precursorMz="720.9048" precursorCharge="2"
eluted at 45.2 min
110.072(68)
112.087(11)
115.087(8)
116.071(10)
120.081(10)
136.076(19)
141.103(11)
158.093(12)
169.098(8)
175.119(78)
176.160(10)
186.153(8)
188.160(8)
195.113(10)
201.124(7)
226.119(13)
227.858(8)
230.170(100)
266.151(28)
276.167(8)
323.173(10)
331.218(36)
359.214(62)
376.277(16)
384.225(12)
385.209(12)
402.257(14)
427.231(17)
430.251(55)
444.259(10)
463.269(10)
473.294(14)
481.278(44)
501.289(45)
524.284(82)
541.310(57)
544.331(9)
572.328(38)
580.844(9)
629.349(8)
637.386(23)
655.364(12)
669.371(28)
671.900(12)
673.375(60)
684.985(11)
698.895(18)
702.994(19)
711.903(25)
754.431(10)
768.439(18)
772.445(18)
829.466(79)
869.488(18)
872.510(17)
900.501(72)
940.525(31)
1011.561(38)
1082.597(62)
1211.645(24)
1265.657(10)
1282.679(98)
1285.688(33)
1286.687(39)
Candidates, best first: {"(+229.16)-EAAATVGAPPATR": "very strong, 99%"}
Modifications: a TMT 6/10/11-plex tag on the N-terminus
Calculated monoisotopic mass: 1439.7935 Da
Precursor mass error: +1.1 ppm
Share of listed intensity explained: 69%
Bonds covered: 11 of 12
Protein's organism: Drosophila melanogaster
Neutral mass: 1439.795 Da
Order not fixed by the main ion series: P10-A11
Fragment ions:
110.072(68) none
112.087(11) imm. R-NH3
115.087(8) none
116.071(10) none
120.081(10) none
136.076(19) none
141.103(11) internal AP-CO
158.093(12) y1-NH3
169.098(8) internal AP
175.119(78) y1
176.160(10) none
186.153(8) none
188.160(8) none
195.113(10) internal PP
201.124(7) internal TV
226.119(13) internal GAP
227.858(8) none
230.170(100) whole tag
266.151(28) internal APP
276.167(8) y2
323.173(10) internal GAPP
331.218(36) a1
359.214(62) b1
376.277(16) none
384.225(12) none
385.209(12) none
402.257(14) a2
427.231(17) y4-NH3
430.251(55) b2
444.259(10) y4
463.269(10) none
473.294(14) a3
481.278(44) none
501.289(45) b3
524.284(82) y5-NH3
541.310(57) y5
544.331(9) a4
572.328(38) b4
580.844(9) none
629.349(8) none
637.386(23) none
655.364(12) b5-H2O
669.371(28) y7
671.900(12) none
673.375(60) b5
684.985(11) none
698.895(18) none
702.994(19) none
711.903(25) prec-H2O++
754.431(10) b6-H2O
768.439(18) y8
772.445(18) b6
829.466(79) b7
869.488(18) y9
872.510(17) a8
900.501(72) b8
940.525(31) y10
1011.561(38) y11
1082.597(62) y12
1211.645(24) none
1265.657(10) none
1282.679(98) none
1285.688(33) none
1286.687(39) none

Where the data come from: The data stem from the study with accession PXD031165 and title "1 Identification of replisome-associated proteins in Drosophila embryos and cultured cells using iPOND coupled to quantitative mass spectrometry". The biological source of the sample is Drosophila melanogaster. Sample conditions: extract: iPOND streptavidin pull-down of EdU-labelled nascent chromatin; multiplexed conditions: EdU pulse and thymidine chase replicates. Peptides were produced with trypsin as the protease. MS/MS fragmentation: HCD.